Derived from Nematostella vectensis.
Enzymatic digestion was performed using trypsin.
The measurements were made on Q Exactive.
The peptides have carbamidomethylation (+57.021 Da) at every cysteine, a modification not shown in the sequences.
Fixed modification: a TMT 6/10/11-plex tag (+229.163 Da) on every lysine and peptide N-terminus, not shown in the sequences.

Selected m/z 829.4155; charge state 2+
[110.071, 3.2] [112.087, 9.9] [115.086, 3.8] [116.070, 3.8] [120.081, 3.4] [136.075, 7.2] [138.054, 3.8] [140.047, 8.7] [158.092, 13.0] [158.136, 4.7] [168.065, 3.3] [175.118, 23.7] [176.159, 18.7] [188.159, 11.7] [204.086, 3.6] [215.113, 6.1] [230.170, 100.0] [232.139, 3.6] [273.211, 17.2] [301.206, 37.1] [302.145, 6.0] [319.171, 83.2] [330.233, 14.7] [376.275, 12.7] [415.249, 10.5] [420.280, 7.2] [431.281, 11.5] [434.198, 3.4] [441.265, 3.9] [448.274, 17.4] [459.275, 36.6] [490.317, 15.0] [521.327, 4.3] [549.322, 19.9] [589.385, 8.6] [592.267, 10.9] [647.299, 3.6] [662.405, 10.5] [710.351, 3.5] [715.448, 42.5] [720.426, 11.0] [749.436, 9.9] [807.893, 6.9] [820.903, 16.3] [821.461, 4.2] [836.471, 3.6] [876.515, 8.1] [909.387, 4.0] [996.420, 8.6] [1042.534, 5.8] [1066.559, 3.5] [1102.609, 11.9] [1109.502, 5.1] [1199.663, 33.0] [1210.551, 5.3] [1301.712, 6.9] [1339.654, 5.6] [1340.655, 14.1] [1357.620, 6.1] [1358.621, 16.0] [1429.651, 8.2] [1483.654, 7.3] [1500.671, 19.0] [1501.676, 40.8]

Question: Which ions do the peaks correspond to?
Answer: y1 +R = 175.118; y2 +G = 232.139; y3 +S = 319.171; y4 +D = 434.198; y6 +SA = 592.267; y9 +STE = 909.387; y10 +S = 996.420; y11 +L = 1109.502; y12 +T = 1210.551; y13 +F = 1357.620; b1 +A = 301.206; b2 +F = 448.274; b3 +T = 549.322; b4 +L = 662.405; b5 +S = 749.436; b6 +S = 836.471; b8 +TE = 1066.559; b11 +SAD = 1339.654; y1-NH3 = 158.092; y2-NH3 = 215.113; y3-NH3 = 302.145; a1 = 273.211; a2 = 420.280; a3 = 521.327; prec-NH3++ = 820.903; R-NH3 immonium = 112.087; F immonium = 120.081; tag ion = 230.170

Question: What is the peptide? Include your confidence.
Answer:
1) AFTLSSTESADSGR [near certain]

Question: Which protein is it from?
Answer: Ig-like domain-containing protein (NEMVEDRAFT_v1g134128, A7SVH6), residues 214 to 227.

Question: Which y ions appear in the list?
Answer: y1, y2, y3, y4, y6, y9, y10, y11, y12 and y13.

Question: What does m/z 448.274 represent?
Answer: The m/z 448.274 peak is b2, meaning the first 2 residues (AF), charge 1+.